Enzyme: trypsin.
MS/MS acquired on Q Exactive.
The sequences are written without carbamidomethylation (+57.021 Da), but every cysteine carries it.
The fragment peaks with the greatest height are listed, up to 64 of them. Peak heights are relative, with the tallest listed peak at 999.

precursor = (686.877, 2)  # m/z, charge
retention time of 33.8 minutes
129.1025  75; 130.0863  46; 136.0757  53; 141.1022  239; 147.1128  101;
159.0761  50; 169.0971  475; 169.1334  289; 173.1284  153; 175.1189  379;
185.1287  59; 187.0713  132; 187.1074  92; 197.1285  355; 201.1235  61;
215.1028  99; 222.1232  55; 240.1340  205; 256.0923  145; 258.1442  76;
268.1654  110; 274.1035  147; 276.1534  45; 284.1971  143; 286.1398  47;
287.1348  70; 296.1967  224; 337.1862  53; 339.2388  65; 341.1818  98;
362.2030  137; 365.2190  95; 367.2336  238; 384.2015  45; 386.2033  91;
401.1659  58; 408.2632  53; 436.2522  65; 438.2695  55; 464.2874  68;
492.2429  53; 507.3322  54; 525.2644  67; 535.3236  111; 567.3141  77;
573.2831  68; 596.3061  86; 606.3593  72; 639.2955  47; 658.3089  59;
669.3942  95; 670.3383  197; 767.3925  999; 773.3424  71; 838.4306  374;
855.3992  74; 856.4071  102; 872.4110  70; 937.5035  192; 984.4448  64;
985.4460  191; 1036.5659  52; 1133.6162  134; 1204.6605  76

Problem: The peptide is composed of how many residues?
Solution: Peptide length = 14 residues.

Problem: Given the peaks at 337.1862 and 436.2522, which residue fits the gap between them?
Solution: Gap 99.0660: valine (V), residue mass 99.0684.

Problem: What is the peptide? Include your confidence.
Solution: APAPVVAPPPAEEK
Match confidence: firm

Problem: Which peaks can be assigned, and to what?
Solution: 129.1025 [y1-H2O] | 130.0863 [y1-NH3] | 141.1022 [a2] | 147.1128 [y1] | 169.0971 [b2] | 169.1334 [internal PV-CO] | 197.1285 [internal PV] | 222.1232 [b3-H2O] | 240.1340 [b3] | 258.1442 [y2-H2O] | 268.1654 [internal APV] | 276.1534 [y2] | 296.1967 [internal PVV] | 337.1862 [b4] | 365.2190 [internal PAPV] | 367.2336 [internal APVV] | 384.2015 [y7 2+] | 408.2632 [a5] | 436.2522 [b5] | 464.2874 [internal PAPVV] | 492.2429 [internal PPPAE] | 507.3322 [a6] | 535.3236 [b6] | 567.3141 [y11 2+] | 573.2831 [y5] | 606.3593 [b7] | 670.3383 [y6] | 767.3925 [y7] | 838.4306 [y8] | 937.5035 [y9] | 1036.5659 [y10] | 1133.6162 [y11] | 1204.6605 [y12]
Probably co-isolated: ADSIECVAYSQK [z=2] - 187.0713 [b2] | 274.1035 [b3] | 362.2030 [y3] | 525.2644 [y4] | 596.3061 [y5] | 855.3992 [y7] | 984.4448 [y8]